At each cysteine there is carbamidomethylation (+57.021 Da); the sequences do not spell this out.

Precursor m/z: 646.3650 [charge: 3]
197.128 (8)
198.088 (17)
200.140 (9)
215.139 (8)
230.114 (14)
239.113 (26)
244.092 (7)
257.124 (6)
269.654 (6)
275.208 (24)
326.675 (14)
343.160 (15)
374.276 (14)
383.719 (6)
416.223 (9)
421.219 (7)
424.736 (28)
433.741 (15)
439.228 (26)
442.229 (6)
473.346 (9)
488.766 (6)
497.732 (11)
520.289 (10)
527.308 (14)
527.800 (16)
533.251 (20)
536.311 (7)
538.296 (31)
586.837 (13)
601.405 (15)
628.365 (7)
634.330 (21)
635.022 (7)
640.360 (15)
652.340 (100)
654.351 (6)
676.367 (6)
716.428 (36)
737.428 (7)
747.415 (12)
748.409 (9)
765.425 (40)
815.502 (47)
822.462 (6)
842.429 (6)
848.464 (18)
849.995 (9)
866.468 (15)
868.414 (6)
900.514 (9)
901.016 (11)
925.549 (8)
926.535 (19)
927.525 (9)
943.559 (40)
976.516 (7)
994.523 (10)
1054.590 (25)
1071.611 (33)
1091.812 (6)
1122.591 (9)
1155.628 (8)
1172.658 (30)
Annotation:
| m/z | ion |
|---|---|
| 275.208 | y2 +KK |
| 374.276 | y3 +V |
| 473.346 | y4 +V |
| 601.405 | y5 +Q |
| 716.428 | y6 +D |
| 815.502 | y7 +V |
| 943.559 | y8 +Q |
| 1071.611 | y9 +Q |
| 536.311 | y9 2+ |
| 1172.658 | y10 +T |
| 586.837 | y10 2+ |
| 849.995 | y15 2+ |
| 900.514 | y16 2+ +T |
| 239.113 | b2 +HT |
| 439.228 | b4 +SI |
| 538.296 | b5 +V |
| 269.654 | b5 2+ |
| 652.340 | b6 +N |
| 326.675 | b6 2+ |
| 765.425 | b7 +I |
| 866.468 | b8 +T |
| 433.741 | b8 2+ |
| 994.523 | b9 +Q |
| 1122.591 | b10 +Q |
| 925.549 | y8-H2O |
| 926.535 | y8-NH3 |
| 1054.590 | y9-NH3 |
| 527.308 | y9-H2O 2+ |
| 527.800 | y9-NH3 2+ |
| 1155.628 | y10-NH3 |
| 421.219 | b4-H2O |
| 520.289 | b5-H2O |
| 634.330 | b6-H2O |
| 747.415 | b7-H2O |
| 748.409 | b7-NH3 |
| 848.464 | b8-H2O |
| 424.736 | b8-H2O 2+ |
| 976.516 | b9-H2O |
| 488.766 | b9-H2O 2+ |
| 737.428 | a7 |
| 640.360 | parent-H2O 3+ |
| 197.128 | int. IT-H2O |
| 215.139 | int. IT |
| 230.114 | int. TQ |
| 244.092 | int. DQ |
| 257.124 | int. QQ |
| 343.160 | int. QVD |
| 442.229 | int. VDQV |
| 901.016 | y16 2+ 13C |
Interpretation: HTSIVNITQQVDQVVKK (confidence 99%)
Error: -0.5 ppm
Intensity explained: 87%
Backbone bonds with an ion: 14 of 16
From protein: YjbQ family protein (aq_1965, O67777)
Location: 12-28
Taxon: Aquifex aeolicus

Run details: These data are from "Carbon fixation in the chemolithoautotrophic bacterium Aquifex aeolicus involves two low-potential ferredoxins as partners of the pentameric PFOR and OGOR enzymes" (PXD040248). The biological source of the sample is Aquifex aeolicus. Recorded for this sample: strain: VF5; material: cells; medium: SME mineral medium with H2/CO2 and thiosulfate; time: late exponential phase; extract: soluble fraction. Protease for the digest: trypsin. Run on Q Exactive, fragmented with HCD.